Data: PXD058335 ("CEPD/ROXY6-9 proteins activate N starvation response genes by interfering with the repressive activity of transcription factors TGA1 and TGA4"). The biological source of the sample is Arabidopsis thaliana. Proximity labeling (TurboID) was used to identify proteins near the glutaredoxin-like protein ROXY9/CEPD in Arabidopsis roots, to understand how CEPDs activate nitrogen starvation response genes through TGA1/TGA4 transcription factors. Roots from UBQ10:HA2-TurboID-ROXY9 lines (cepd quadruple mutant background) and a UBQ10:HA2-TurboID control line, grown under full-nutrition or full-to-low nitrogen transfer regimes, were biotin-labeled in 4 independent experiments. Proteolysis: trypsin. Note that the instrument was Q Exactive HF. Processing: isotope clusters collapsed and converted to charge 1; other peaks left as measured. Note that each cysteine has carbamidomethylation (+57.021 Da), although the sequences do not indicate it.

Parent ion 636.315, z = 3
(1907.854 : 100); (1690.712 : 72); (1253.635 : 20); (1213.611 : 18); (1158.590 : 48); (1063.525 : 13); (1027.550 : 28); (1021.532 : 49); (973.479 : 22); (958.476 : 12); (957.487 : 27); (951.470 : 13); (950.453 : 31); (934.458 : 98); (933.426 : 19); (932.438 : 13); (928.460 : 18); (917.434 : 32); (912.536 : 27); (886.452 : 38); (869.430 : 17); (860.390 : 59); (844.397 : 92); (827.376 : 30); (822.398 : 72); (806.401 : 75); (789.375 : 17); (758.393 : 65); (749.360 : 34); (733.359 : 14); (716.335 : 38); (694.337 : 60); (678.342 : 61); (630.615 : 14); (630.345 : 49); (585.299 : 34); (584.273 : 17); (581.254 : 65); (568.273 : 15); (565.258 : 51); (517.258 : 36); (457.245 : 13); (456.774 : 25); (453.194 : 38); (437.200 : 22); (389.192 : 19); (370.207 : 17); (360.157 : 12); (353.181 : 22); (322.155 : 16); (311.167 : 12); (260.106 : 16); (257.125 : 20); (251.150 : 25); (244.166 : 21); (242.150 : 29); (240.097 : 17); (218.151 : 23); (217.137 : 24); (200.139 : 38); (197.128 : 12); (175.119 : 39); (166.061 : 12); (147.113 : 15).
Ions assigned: 175.119 (y1 +R), 322.155 (y2 +M(ox)), 453.194 (y3 +M), 581.254 (y4 +Q), 694.337 (y5 +L), 822.398 (y6 +Q), 950.453 (y7 +Q), 1063.525 (y8 +I), 200.139 (b2 +AK), 457.245 (b4 +EQ), 585.299 (b5 +Q), 716.335 (b6 +M), 844.397 (b7 +Q), 957.487 (b8 +I), 1213.611 (b10 +QQ), 517.258 (y4-64), 758.393 (y6-64), 886.452 (y7-64), 933.426 (y7-17), 311.167 (b3-18), 568.273 (b5-17), 827.376 (b7-17), 370.207 (int(QIQ))
Potential peptides:
* AKEQQMQIQQLQMM(ox)R | 0.90
* AKEQQMQIQQLQM(ox)MR | 0.10
Positional isomers that this scan does not fully resolve.
Theoretical neutral mass: 1905.9223 Da; Share of listed intensity explained: 39%; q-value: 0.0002; Neutral mass: 1905.923 Da; Stretches of unproven order: A1-K2, E3-Q4